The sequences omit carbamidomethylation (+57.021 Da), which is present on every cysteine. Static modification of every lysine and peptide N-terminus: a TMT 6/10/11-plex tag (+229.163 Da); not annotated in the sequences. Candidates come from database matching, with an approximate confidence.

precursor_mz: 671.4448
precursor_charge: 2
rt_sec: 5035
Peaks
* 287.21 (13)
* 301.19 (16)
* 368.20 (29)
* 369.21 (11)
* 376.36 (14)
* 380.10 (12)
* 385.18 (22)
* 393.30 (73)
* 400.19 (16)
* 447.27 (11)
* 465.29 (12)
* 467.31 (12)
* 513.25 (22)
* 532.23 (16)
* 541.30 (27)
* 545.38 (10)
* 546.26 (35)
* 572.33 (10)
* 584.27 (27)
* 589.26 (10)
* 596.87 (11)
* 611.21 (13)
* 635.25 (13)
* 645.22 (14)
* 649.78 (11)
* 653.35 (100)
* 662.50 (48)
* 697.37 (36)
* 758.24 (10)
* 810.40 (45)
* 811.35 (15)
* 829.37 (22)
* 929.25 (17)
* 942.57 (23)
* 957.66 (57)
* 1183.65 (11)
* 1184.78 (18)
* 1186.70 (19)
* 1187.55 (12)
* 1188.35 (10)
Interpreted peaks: 385.18: y(3) +PLR | 532.23: y(4) +F | 645.22: y(5) +L | 758.24: y(6) +L | 380.10: y(6)(2+) | 829.37: y(7) +A | 942.57: y(8) +L | 287.21: b(1) +G | 400.19: b(2) +L | 513.25: b(3) +L | 584.27: b(4) +A | 697.37: b(5) +L | 810.40: b(6) +L | 957.66: b(7) +F | 368.20: y(3)-17 | 662.50: precursor-18(2+) | 811.35: b(6) isotope
Proposed peptides:
- GLLALLFPLR, very strong
Intensity explained: 47% | Observed mass: 1340.875 Da | Stretches of unproven order: P8-R10

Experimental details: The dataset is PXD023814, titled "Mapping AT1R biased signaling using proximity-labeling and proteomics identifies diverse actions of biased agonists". Sample origin: Homo sapiens. Sample conditions: material: cells (streptavidin-enriched proximity-labeled proteins); genotype: doxycycline-inducible AT1R-APEX overexpression; extract: biotin-streptavidin enrichment; method: TMT multiplexed labeling, Orbitrap. The enzyme used for digestion was trypsin. Tandem mass spectra were obtained by CID. MS2 resolution: low (0.5 m/z tolerance).